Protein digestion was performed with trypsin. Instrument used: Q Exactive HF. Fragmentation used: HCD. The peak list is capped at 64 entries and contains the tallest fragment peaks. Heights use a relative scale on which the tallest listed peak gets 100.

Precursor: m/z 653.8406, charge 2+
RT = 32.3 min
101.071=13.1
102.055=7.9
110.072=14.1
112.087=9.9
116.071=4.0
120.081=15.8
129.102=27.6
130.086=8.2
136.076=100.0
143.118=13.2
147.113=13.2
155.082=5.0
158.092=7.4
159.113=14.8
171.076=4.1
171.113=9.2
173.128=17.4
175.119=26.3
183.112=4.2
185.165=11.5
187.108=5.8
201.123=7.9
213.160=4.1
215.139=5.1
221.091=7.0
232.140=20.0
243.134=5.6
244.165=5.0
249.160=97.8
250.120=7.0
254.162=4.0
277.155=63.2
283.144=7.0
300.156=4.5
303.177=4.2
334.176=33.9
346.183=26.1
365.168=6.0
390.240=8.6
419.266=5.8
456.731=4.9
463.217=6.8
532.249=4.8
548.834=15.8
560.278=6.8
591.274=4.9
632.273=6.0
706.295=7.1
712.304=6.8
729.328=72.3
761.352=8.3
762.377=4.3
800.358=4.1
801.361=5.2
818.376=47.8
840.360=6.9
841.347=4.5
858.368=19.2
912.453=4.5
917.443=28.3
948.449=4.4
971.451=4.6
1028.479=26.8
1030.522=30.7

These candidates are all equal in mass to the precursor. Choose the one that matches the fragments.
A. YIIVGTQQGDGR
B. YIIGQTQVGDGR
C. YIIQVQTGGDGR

A = YIIVGTQQGDGR.

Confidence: 99%
Assigned peaks: 175.119 [y1], 232.140 [y2], 532.249 [y5], 761.352 [y7], 818.376 [y8], 917.443 [y9], 1030.522 [y10], 277.155 [b2], 390.240 [b3], 158.092 [y1-NH3], 800.358 [y8-H2O], 249.160 [a2], 185.165 [int(IV-CO)], 213.160 [int(IV)], 101.071 [imm Q], 112.087 [imm R-NH3], 136.076 [imm Y]
Apparently also in the isolation window: IYGIEPGNDGNR, 2+, precursor 652.82. Ions: 334.176 [b3], 346.183 [y3], 632.273 [y6], 729.328 [y7], 858.368 [y8], 971.451 [y9], 1028.479 [y10]